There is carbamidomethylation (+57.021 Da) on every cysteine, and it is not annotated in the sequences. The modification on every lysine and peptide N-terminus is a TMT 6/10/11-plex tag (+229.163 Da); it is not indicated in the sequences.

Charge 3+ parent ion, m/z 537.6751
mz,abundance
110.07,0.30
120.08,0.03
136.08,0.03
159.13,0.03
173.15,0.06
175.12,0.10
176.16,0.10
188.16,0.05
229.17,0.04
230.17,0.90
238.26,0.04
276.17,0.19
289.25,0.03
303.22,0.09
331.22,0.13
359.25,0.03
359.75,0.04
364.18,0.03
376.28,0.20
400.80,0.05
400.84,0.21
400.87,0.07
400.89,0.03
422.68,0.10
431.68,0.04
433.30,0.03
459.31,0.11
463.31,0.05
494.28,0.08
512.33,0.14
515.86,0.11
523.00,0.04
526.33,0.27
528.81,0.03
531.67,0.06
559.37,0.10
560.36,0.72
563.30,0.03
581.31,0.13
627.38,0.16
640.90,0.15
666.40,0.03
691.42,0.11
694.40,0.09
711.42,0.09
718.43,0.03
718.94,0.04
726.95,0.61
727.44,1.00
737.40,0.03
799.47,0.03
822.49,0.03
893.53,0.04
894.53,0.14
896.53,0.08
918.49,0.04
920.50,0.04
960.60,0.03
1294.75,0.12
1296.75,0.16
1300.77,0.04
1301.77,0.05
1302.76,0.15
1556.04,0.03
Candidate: TYSLKPSK (firm, 99%)
Molecular formula: C66[13C]12H130N13[15N]3O19
Theoretical neutral mass: 1610.0012 Da
Cleavages seen: 7 of 7
Observed mass: 1610.003 Da
Residues the ladder does not order: none
Fragment assignments: {"immonium Y": 136.08, "tag ion": 230.17, "a1+": 303.22, "b1+": 331.22, "y1-NH3+": 359.25, "y1+": 376.28, "y4++": 459.31, "y2+": 463.31, "b2+": 494.28, "y5++": 515.86, "b5++": 526.33, "p-H2O+++": 531.67, "y6++": 559.37, "y3+": 560.36, "b3-H2O+": 563.30, "b3+": 581.31, "y7++": 640.90, "a4+": 666.40, "b4+": 694.40}

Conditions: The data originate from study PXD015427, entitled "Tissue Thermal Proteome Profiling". Sample from Rattus norvegicus. The protease here was trypsin. For these measurements the instrument was Q Exactive and fragmentation was done by HCD.